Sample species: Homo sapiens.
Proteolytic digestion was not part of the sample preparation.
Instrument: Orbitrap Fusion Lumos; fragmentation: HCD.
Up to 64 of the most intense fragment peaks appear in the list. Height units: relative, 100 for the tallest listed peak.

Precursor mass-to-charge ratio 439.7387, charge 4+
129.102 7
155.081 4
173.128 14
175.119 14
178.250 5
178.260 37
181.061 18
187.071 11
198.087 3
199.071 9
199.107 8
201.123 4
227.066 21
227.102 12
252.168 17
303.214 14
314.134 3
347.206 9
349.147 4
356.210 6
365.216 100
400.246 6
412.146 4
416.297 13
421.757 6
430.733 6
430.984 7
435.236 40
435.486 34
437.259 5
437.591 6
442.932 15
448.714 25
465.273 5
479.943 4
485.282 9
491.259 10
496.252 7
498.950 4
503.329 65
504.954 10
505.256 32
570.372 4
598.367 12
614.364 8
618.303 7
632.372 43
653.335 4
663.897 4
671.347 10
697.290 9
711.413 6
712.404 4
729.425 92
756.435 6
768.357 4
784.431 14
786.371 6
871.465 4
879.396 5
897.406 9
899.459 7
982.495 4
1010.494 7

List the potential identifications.
QDGEQRISLPESLKR, 0.99

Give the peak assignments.
365.216 -> y6^2, 729.425 -> y6, 503.329 -> y4, 632.372 -> y5, 435.236 -> precursor-H2O^4, 435.486 -> precursor-NH3^4, 505.256 -> b9-H2O^2, 448.714 -> b8-H2O^2, 227.066 -> b2-NH3, 252.168 -> y4^2, 442.932 -> y11^3, 175.119 -> y1, 303.214 -> y2, 173.128 -> IS-CO internal, 416.297 -> y3, 227.102 -> PE internal, 187.071 -> GE internal, 504.954 -> y13^3, 485.282 -> QRIS internal, 697.290 -> b6-NH3, 897.406 -> b8-NH3, 614.364 -> y5-H2O, 199.107 -> PE-CO internal, 618.303 -> b11-H2O^2, 1010.494 -> b9-NH3, 400.246 -> y10^3, 711.413 -> y6-H2O, 356.210 -> y6-H2O^2, 421.757 -> y7^2, 465.273 -> y8^2, 349.147 -> b6-NH3^2, 412.146 -> b4-H2O, 201.123 -> IS internal, 663.897 -> y11^2, 712.404 -> y6-NH3, 314.134 -> PES internal

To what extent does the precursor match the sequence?
Compared with the calculated m/z (439.7392), the error amounts to -1.0 ppm.

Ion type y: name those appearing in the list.
y1, y2, y3, y4, y5, y6, y7, y8, y10, y11 and y13.

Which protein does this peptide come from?
Complement C3 (C3, P01024), residues 276 to 290.